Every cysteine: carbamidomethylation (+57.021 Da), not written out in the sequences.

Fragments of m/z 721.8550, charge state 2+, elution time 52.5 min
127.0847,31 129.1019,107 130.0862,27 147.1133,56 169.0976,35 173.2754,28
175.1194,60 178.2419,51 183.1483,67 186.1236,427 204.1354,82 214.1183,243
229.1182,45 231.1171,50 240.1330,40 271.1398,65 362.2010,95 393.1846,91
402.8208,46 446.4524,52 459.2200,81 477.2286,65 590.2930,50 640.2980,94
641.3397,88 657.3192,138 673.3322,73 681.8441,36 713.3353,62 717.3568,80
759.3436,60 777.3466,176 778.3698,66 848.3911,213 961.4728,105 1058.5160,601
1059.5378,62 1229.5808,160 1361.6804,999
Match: NVGNPLAHYDGTGK (99%)
Formula: C62H95N19O21
Monoisotopic mass: 1441.6950 Da
Backbone bonds with an ion: 11 of 13
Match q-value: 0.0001
Protein match: Cystathionine beta-synthase (g.19533, A0A1B6FHA0)
Neutral mass: 1441.695 Da
Order not shown by the fragments: N1-V2, G11-T12
Annotation:
y10 1058.5160
a2 186.1236
b2 214.1183
y8 848.3911
y7 777.3466
y12 1229.5808
y1-H2O 129.1019
y9 961.4728
y4 362.2010
y6 640.2980
y2 204.1354
y5-H2O 459.2200
b3 271.1398
y5 477.2286
p-NH3(2+) 713.3353
y7-H2O 759.3436
y1 147.1133
y1-NH3 130.0862

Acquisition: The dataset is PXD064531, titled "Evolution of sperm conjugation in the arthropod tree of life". Conditions of this sample: organism: Cuerna striata; material: spermatostyles (pooled from several males); extract: SDS-PAGE gel slice, in-gel tryptic digest; fraction: gel slice 3. Protease used: trypsin. Data were collected on Orbitrap Fusion Lumos.